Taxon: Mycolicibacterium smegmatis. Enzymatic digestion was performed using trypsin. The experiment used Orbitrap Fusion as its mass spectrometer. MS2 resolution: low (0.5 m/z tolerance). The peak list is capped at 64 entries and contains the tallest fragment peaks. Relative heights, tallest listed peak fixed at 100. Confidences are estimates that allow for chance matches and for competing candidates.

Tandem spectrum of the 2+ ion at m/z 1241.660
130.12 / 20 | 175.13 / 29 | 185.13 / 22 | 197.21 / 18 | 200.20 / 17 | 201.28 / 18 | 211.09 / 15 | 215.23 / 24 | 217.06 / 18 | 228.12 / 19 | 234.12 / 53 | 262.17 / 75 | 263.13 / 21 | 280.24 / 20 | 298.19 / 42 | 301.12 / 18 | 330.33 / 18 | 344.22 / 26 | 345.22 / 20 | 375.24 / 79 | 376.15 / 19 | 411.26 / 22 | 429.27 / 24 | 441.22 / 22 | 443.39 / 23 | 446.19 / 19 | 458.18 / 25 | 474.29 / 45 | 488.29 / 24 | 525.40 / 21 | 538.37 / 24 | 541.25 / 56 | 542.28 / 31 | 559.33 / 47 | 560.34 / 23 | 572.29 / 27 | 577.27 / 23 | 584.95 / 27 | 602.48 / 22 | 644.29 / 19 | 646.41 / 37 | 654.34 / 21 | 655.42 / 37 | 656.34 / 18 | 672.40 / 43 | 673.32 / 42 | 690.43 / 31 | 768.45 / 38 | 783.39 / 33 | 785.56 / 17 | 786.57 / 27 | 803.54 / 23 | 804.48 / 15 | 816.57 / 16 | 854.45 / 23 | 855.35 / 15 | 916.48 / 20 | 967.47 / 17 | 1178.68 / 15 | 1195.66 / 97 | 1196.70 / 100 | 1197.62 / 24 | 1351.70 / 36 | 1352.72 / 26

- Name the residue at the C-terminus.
  R, arginine.

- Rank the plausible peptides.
  NFITTLLLSQGVPMLAHGDELGR (confidence 99%)

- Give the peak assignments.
  175.13 [y1]; 215.23 [y2-NH3]; 234.12 [a2]; 262.17 [b2]; 345.22 [y3]; 375.24 [b3]; 376.15 [b3 isotope]; 458.18 [b4-H2O]; 474.29 [y4]; 559.33 [b5-H2O]; 572.29 [y5-NH3]; 577.27 [b5]; 646.41 [y6]; 672.40 [b6-H2O]; 690.43 [b6]; 783.39 [y7]; 785.56 [b7-H2O]; 786.57 [b7-NH3]; 803.54 [b7]; 804.48 [b7 isotope]; 854.45 [y8]; 855.35 [y8 isotope]; 916.48 [b8]; 967.47 [y9]; 1195.66 [y11]; 1351.70 [y13]; 1352.72 [y13 isotope]

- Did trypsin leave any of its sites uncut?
  Count: 0.

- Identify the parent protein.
  Glycogen debranching enzyme GlgX (glgX, I7GFV2), residues 510 to 532.

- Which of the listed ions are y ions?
  y1, y3, y4, y6, y7, y8, y9, y11 and y13.